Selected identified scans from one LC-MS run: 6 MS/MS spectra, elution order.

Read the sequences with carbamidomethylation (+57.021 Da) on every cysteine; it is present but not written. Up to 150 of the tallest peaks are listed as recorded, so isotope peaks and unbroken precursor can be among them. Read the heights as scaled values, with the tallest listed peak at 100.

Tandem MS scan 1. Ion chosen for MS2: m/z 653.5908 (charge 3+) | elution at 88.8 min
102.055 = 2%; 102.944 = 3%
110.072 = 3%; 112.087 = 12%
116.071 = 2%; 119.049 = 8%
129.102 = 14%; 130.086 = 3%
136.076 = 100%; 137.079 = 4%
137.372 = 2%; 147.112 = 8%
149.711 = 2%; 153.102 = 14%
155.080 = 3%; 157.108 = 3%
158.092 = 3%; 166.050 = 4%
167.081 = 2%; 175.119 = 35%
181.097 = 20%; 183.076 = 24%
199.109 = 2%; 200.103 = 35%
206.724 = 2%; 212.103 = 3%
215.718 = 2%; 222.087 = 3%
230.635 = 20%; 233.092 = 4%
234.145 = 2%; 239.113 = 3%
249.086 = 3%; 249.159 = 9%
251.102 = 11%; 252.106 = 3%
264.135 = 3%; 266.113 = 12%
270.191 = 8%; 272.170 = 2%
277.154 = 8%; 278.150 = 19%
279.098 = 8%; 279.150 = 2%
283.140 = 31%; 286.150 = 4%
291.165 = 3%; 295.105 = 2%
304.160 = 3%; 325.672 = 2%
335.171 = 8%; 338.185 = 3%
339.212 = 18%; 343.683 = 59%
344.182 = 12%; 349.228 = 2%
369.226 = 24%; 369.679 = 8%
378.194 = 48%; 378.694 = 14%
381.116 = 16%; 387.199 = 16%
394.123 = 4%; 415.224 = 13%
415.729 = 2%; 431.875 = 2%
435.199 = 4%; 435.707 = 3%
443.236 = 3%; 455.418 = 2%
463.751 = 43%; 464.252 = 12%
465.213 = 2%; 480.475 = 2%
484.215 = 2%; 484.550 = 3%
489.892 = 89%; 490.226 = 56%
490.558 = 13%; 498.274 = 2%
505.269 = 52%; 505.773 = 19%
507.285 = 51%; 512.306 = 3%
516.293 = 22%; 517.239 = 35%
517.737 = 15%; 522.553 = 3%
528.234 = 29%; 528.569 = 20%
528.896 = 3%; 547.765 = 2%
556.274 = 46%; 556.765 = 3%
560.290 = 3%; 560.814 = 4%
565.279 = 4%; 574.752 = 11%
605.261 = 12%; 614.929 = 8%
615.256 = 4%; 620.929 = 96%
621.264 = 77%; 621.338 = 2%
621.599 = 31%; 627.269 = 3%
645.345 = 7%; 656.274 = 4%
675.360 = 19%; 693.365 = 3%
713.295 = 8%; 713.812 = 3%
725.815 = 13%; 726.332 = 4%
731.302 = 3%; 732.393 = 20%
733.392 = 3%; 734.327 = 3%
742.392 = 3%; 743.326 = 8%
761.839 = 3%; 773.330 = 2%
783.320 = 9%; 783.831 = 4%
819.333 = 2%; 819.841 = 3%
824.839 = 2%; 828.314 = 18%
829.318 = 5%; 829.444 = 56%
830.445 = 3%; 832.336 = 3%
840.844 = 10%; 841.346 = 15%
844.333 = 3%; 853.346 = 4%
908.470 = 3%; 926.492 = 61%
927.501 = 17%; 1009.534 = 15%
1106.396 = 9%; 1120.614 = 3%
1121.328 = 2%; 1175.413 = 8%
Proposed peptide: YDDYRDYDS[Phospho]PERER [firm, 99%]
Formula: C79H112N23O34P
Assignments: 175.119 y1; 304.160 y2; 230.635 y3^2; 343.683 y5^2; 853.346 y6; 783.320 y11^2; 522.553 y11^3; 840.844 y12^2; 279.098 b2; 394.123 b3; 713.295 b5; 828.314 b6; 1106.396 b8; 157.108 y1-H2O; 158.092 y1-NH3; 286.150 y2-H2O; 443.236 y3-NH3; 335.171 y5-NH3^2; 378.194 y6-H3PO4^2; 435.707 y7-H3PO4^2; 517.239 y8-H3PO4^2; 574.752 y9-H3PO4^2; 734.327 y11-H3PO4^2; 1175.413 b9-H3PO4; 251.102 a2; 620.929 prec-H3PO4^3; 435.199 int. DYR; 102.055 Imm-E; 112.087 Imm-R-NH3; 136.076 Imm-Y; 137.079 Imm-Y isotope; 252.106 a2 isotope; 344.182 y5^2 isotope; 378.694 y6-H3PO4^2 isotope; 517.737 y8-H3PO4^2 isotope; 621.264 prec-H3PO4^3 isotope; 621.599 prec-H3PO4^3 2nd isotope; 829.318 b6 isotope; 841.346 y12^2 isotope

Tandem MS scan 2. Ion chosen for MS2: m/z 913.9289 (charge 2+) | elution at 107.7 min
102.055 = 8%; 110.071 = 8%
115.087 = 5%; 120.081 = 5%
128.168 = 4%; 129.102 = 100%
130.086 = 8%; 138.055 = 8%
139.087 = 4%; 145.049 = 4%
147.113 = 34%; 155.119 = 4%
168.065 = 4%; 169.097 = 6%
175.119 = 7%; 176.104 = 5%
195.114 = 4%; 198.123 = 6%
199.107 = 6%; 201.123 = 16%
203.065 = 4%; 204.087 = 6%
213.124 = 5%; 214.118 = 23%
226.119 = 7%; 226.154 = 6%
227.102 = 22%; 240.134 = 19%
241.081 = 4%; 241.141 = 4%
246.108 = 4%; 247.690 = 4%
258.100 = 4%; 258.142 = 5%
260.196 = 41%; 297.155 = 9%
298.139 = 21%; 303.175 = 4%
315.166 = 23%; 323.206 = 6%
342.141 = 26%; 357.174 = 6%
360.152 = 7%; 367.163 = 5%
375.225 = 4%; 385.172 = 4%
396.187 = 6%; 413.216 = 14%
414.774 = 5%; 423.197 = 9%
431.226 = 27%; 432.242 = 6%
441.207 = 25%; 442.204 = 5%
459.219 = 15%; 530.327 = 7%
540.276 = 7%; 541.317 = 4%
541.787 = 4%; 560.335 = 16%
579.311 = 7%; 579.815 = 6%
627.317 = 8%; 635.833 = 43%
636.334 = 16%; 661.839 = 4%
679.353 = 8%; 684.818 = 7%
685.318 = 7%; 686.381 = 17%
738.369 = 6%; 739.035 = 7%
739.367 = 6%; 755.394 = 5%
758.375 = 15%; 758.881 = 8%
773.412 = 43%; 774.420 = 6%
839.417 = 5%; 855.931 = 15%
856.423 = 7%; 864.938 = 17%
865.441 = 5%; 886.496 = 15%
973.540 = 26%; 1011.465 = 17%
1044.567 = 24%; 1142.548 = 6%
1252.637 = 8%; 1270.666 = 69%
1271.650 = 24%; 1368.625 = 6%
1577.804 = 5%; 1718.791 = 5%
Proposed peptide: GGVTGSPEASISGS[Phospho]KGDLK [good, 90%]; alternatively GGVTGSPEASIS[Phospho]GSKGDLK [speculative, 5%]
Formula: C72H124N21O32P
Assignments for the leading candidate: 147.113 y1; 260.196 y2; 375.225 y3; 432.242 y4; 560.335 y5; 1142.548 y11; 1368.625 y13; 684.818 y13^2; 214.118 b3; 315.166 b4; 459.219 b6; 685.318 b8; 129.102 y1-H2O; 130.086 y1-NH3; 686.381 y7-H3PO4; 773.412 y8-H3PO4; 886.496 y9-H3PO4; 973.540 y10-H3PO4; 1044.567 y11-H3PO4; 1270.666 y13-H3PO4; 635.833 y13-H3PO4^2; 679.353 y14-H3PO4^2; 758.375 y16-H3PO4^2; 297.155 b4-H2O; 441.207 b6-H2O; 431.226 a6; 864.938 prec-H3PO4^2; 199.107 int. PE-CO; 201.123 int. VT; 227.102 int. PE; 240.134 int. GVT-H2O; 246.108 int. TGS; 258.142 int. GVT; 298.139 int. PEA; 385.172 int. SPEA; 102.055 Imm-E; 636.334 y13-H3PO4^2 isotope; 758.881 y16-H3PO4^2 isotope; 774.420 y8-H3PO4 isotope; 865.441 prec-H3PO4^2 isotope

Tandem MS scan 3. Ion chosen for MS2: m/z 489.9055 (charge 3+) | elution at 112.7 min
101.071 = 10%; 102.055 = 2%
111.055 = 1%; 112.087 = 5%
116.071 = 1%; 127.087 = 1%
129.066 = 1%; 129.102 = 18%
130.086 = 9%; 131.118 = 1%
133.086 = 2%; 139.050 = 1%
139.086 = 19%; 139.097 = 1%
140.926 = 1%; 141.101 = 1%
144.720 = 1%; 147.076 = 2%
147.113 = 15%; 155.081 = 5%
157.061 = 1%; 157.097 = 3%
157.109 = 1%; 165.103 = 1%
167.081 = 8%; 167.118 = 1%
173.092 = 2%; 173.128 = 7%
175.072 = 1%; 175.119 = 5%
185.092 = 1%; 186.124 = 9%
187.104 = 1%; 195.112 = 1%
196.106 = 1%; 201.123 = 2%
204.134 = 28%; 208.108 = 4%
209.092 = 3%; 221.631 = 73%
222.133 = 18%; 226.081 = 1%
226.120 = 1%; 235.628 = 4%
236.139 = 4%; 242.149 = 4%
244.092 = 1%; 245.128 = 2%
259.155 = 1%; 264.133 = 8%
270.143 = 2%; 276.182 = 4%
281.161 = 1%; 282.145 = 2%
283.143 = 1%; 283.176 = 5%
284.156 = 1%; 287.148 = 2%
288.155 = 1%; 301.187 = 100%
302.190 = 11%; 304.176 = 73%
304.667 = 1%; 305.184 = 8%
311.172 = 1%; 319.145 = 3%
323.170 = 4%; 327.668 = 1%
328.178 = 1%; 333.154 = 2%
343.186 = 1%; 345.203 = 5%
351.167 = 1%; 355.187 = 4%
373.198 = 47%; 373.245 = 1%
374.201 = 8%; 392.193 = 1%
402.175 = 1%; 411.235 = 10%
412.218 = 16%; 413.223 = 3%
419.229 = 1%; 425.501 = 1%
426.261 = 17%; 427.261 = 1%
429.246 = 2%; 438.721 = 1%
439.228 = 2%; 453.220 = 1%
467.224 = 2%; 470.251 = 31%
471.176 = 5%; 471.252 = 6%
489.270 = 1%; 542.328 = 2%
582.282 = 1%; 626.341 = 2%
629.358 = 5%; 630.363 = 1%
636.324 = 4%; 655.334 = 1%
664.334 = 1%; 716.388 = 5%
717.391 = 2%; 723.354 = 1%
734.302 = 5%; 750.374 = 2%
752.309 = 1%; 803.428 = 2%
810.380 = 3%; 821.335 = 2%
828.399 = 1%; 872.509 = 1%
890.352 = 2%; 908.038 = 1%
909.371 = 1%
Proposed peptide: RFS[Phospho]PPSSSLQPGK [firm, 99%]
Formula: C61H99N18O22P
Assignments: 147.113 y1; 204.134 y2; 301.187 y3; 429.246 y4; 542.328 y5; 629.358 y6; 716.388 y7; 803.428 y8; 304.176 b2; 471.176 b3; 752.309 b6; 129.102 y1-H2O; 130.086 y1-NH3; 186.124 y2-H2O; 283.176 y3-H2O; 284.156 y3-NH3; 411.235 y4-H2O; 412.218 y4-NH3; 287.148 b2-NH3; 373.198 b3-H3PO4; 187.104 b3-H3PO4^2; 470.251 b4-H3PO4; 235.628 b4-H3PO4^2; 734.302 b6-H2O; 327.668 b6-H3PO4^2; 821.335 b7-H2O; 828.399 b8-H3PO4; 276.182 a2; 127.087 int. PG-CO; 147.076 int. SS-CO; 155.081 int. PG; 157.061 int. SS-H2O; 157.097 int. PS-CO; 167.081 int. PS-H2O; 167.118 int. PP-CO; 173.128 int. SL-CO; 175.072 int. SS; 185.092 int. PS; 195.112 int. PP; 201.123 int. SL; 226.120 int. QP; 242.149 int. LQ; 264.133 int. PPS-H2O; 270.143 int. SSL-H2O; 282.145 int. PPS; 288.155 int. SSL; 101.071 Imm-Q; 112.087 Imm-R-NH3; 302.190 y3 isotope; 374.201 b3-H3PO4 isotope; 413.223 y4-NH3 isotope; 471.252 b4-H3PO4 isotope; 630.363 y6 isotope; 717.391 y7 isotope

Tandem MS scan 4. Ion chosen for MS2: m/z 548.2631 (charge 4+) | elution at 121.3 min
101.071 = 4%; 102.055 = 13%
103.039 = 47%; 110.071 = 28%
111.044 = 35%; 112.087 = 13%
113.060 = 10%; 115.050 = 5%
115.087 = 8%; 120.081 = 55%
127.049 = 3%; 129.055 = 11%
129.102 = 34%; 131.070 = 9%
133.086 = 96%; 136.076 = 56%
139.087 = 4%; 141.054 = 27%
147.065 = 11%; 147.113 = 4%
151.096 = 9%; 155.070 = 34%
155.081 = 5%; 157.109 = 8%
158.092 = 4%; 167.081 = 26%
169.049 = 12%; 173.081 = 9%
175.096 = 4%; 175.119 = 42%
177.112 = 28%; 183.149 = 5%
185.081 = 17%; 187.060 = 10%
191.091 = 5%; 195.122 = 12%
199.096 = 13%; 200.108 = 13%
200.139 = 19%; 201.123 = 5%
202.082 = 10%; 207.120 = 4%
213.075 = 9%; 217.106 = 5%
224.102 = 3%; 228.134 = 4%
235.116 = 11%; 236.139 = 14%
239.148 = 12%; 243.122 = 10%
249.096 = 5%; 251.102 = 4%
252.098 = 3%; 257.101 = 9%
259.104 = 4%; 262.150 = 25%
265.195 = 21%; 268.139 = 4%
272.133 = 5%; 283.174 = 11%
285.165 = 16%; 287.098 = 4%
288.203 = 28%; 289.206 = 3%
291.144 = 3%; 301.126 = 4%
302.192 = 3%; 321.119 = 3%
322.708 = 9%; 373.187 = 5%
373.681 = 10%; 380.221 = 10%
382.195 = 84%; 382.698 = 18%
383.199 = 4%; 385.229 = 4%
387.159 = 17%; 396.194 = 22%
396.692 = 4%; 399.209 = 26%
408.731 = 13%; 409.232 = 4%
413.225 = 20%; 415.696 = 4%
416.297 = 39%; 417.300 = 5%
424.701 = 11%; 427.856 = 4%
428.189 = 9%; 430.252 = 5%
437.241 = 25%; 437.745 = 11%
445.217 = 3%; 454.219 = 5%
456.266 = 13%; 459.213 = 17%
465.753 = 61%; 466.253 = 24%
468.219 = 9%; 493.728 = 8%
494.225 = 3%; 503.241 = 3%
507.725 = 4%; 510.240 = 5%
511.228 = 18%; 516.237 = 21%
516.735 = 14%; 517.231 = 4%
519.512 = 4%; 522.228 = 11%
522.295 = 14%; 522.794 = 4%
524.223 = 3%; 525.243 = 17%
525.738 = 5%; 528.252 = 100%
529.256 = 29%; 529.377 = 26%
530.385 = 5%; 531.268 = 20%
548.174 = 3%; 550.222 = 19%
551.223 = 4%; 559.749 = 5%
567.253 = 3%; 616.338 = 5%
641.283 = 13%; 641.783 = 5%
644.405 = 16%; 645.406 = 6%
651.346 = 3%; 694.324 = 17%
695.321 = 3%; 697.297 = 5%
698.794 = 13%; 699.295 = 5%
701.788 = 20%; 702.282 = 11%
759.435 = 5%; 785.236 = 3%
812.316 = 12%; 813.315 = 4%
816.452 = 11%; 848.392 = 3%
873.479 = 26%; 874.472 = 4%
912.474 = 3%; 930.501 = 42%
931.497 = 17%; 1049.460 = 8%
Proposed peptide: RQQDPS[Phospho]PGSNLGGGDDLKLR [firm, 98%]
Formula: C86H145N30O35P
Assignments: 175.119 y1; 288.203 y2; 416.297 y3; 529.377 y4; 265.195 y4^2; 644.405 y5; 322.708 y5^2; 759.435 y6; 380.221 y6^2; 816.452 y7; 408.731 y7^2; 873.479 y8; 437.241 y8^2; 930.501 y9; 465.753 y9^2; 522.295 y10^2; 651.346 y13^2; 285.165 b2; 413.225 b3; 528.252 b4; 157.109 y1-H2O; 158.092 y1-NH3; 200.139 y3-NH3^2; 268.139 b2-NH3; 396.194 b3-NH3; 510.240 b4-H2O; 511.228 b4-NH3; 694.324 b6-H3PO4; 848.392 b8-H3PO4; 424.701 b8-H3PO4^2; 468.219 b9-H3PO4^2; 525.243 b10-H3PO4^2; 385.229 a3; 228.134 int. LGG; 259.104 int. GSN; 287.098 int. GGGD; 101.071 Imm-Q; 112.087 Imm-R-NH3; 289.206 y2 isotope; 409.232 y7^2 isotope; 417.300 y3 isotope; 437.745 y8^2 isotope; 466.253 y9^2 isotope; 522.794 y10^2 isotope; 529.256 b4 isotope; 530.385 y4 isotope; 645.406 y5 isotope; 695.321 b6-H3PO4 isotope; 931.497 y9 isotope

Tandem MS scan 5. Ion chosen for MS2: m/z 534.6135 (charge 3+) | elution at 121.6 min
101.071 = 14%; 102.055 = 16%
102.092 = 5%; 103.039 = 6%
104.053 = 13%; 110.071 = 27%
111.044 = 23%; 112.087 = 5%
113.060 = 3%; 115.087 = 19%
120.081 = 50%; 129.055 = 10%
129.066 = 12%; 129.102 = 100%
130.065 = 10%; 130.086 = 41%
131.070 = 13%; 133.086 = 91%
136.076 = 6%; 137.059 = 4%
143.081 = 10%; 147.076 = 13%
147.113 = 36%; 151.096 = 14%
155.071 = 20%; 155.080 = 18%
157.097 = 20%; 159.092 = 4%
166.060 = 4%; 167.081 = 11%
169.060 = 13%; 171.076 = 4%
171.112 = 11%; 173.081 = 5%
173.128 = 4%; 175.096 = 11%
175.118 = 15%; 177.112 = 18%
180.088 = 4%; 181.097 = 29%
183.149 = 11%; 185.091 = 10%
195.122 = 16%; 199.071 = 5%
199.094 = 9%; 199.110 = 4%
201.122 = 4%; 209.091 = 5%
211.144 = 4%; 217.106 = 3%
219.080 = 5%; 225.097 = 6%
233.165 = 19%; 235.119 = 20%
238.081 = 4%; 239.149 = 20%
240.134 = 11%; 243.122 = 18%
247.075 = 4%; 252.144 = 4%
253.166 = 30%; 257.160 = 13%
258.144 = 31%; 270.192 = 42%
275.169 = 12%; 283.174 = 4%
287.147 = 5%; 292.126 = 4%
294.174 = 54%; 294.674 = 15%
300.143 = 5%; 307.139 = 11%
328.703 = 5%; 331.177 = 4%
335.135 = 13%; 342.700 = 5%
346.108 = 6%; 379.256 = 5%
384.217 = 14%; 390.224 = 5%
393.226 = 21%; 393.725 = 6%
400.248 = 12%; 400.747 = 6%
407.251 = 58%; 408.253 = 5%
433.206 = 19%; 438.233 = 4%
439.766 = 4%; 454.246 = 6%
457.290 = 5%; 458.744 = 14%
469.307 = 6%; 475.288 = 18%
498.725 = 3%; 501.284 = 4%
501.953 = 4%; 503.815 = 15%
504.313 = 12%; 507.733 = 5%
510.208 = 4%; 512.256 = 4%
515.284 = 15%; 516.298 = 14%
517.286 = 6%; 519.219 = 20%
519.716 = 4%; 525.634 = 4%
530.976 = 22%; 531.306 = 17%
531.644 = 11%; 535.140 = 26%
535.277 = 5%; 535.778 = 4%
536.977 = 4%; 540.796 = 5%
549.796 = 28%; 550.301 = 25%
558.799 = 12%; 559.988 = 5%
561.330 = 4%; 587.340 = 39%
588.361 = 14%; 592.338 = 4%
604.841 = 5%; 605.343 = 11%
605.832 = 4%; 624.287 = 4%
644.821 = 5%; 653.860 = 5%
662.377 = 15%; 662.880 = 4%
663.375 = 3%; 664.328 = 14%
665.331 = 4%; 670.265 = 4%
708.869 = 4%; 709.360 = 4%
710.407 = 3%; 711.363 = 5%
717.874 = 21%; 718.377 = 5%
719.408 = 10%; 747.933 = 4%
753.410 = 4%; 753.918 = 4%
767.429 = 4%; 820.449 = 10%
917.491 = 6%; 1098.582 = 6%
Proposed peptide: LRHPT[Phospho]PTMLSIQK [firm, 98%]
Formula: C67H117N20O21PS
Assignments: 147.113 y1; 275.169 y2; 475.288 y4; 588.361 y5; 719.408 y6; 820.449 y7; 917.491 y8; 270.192 b2; 407.251 b3; 507.733 b8^2; 664.328 b11^2; 129.102 y1-H2O; 130.086 y1-NH3; 257.160 y2-H2O; 258.144 y2-NH3; 253.166 b2-NH3; 390.224 b3-NH3; 195.122 b3-H2O^2; 587.340 b5-H3PO4; 294.174 b5-H3PO4^2; 342.700 b6-H3PO4^2; 393.226 b7-H3PO4^2; 433.206 b7-H2O^2; 458.744 b8-H3PO4^2; 498.725 b8-H2O^2; 515.284 b9-H3PO4^2; 558.799 b10-H3PO4^2; 379.256 a3; 501.953 prec-H3PO4^3; 101.071 Imm-Q; 104.053 Imm-M; 110.071 Imm-H; 112.087 Imm-R-NH3; 294.674 b5-H3PO4^2 isotope; 393.725 b7-H3PO4^2 isotope; 408.253 b3 isotope

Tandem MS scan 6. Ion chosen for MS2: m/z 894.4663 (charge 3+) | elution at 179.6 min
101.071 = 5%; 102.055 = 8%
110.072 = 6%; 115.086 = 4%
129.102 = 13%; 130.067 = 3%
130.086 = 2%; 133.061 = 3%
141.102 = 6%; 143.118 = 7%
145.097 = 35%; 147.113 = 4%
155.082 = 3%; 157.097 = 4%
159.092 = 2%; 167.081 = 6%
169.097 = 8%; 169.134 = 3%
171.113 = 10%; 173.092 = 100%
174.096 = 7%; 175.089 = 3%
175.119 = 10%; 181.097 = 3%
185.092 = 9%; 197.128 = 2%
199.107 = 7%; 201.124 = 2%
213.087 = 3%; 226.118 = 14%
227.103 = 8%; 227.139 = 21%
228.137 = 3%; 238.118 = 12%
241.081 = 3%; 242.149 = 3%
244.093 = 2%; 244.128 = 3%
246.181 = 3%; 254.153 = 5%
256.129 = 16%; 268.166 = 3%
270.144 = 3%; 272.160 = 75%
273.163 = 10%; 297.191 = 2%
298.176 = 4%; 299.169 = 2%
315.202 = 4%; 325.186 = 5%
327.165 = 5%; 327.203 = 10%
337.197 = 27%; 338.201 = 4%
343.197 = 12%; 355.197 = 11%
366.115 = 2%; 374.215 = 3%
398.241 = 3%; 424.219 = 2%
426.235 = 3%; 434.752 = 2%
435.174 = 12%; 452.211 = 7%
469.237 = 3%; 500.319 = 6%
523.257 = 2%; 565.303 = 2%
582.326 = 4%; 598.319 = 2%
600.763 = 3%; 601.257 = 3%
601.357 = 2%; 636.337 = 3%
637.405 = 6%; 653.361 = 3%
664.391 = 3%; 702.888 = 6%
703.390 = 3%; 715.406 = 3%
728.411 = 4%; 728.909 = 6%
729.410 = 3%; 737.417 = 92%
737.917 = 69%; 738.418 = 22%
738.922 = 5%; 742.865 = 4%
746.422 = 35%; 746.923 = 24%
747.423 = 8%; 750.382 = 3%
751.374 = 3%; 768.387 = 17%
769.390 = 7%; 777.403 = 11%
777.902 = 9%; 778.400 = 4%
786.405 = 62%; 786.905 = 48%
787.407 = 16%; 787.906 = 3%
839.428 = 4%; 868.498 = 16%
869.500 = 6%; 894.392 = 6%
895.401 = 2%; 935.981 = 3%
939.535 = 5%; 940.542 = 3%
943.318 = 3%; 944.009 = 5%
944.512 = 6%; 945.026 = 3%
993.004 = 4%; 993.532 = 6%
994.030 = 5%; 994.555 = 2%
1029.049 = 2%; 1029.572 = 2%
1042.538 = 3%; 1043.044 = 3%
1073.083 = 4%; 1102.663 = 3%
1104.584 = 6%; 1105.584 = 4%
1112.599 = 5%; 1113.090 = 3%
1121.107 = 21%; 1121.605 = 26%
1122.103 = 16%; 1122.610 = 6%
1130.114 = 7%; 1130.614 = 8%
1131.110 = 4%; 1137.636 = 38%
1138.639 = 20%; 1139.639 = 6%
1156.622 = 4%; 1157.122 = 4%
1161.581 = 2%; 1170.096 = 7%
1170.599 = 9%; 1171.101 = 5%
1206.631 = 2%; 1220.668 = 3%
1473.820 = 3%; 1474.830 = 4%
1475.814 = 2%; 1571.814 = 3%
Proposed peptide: TAVAPSAVNLADPRT[Phospho]PTAPAVNLAGAR [good, 95%]
Formula: C112H190N35O39P
Assignments: 175.119 y1; 374.215 y4; 868.498 y9; 434.752 y9^2; 939.535 y10; 1137.636 y12; 1571.814 y15; 786.405 y15^2; 935.981 y18^2; 993.004 y19^2; 1042.538 y20^2; 1170.096 y23^2; 173.092 b2; 272.160 b3; 343.197 b4; 598.319 b7; 1220.668 y13-H3PO4; 1473.820 y15-H3PO4; 737.417 y15-H3PO4^2; 777.403 y15-H2O^2; 944.009 y19-H3PO4^2; 1121.107 y23-H3PO4^2; 1156.622 y24-H3PO4^2; 155.082 b2-H2O; 254.153 b3-H2O; 325.186 b4-H2O; 145.097 a2; 315.202 a4; 141.102 int. AP-CO; 143.118 int. AV-CO; 157.097 int. PS-CO; 167.081 int. PS-H2O; 169.097 int. AP; 171.113 int. AV; 181.097 int. PT-H2O; 185.092 int. PS; 199.107 int. PT; 213.087 int. DP; 238.118 int. APS-H2O; 242.149 int. AVA; 256.129 int. APS; 268.166 int. VAP; 270.144 int. PTA; 299.169 int. NLA; 327.165 int. APSA; 327.203 int. VNL; 355.197 int. VAPS; 398.241 int. AVNL; 435.174 int. PRT[Phospho]; 469.237 int. PSAVN; 582.326 int. PSAVNL; 174.096 b2 isotope; 273.163 b3 isotope; 737.917 y15-H3PO4^2 isotope; 738.418 y15-H3PO4^2 2nd isotope; 738.922 y15-H3PO4^2 3rd isotope; 777.902 y15-H2O^2 isotope; 778.400 y15-H2O^2 2nd isotope; 786.905 y15^2 isotope; 787.407 y15^2 2nd isotope; 787.906 y15^2 3rd isotope; 869.500 y9 isotope; 940.542 y10 isotope; 944.512 y19-H3PO4^2 isotope; 1043.044 y20^2 isotope; 1121.605 y23-H3PO4^2 isotope; 1122.103 y23-H3PO4^2 2nd isotope; 1122.610 y23-H3PO4^2 3rd isotope; 1138.639 y12 isotope; 1139.639 y12 2nd isotope; 1157.122 y24-H3PO4^2 isotope; 1170.599 y23^2 isotope; 1171.101 y23^2 2nd isotope; 1474.830 y15-H3PO4 isotope

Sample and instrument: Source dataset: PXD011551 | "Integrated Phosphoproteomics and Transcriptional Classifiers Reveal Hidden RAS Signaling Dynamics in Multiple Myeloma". Sample species: Homo sapiens. Phosphoproteomics of human multiple myeloma cell lines to study RAS-related signaling. Here two lines, MM.1S and AMO-1, are profiled in three biological replicates each, label-free. Conditions of this sample: health: multiple myeloma; strain: AMO-1; extract: phosphopeptide enrichment (Fe3+-IMAC). Proteins were cut into peptides with trypsin. How were the spectra acquired? On Q Exactive Plus, using HCD.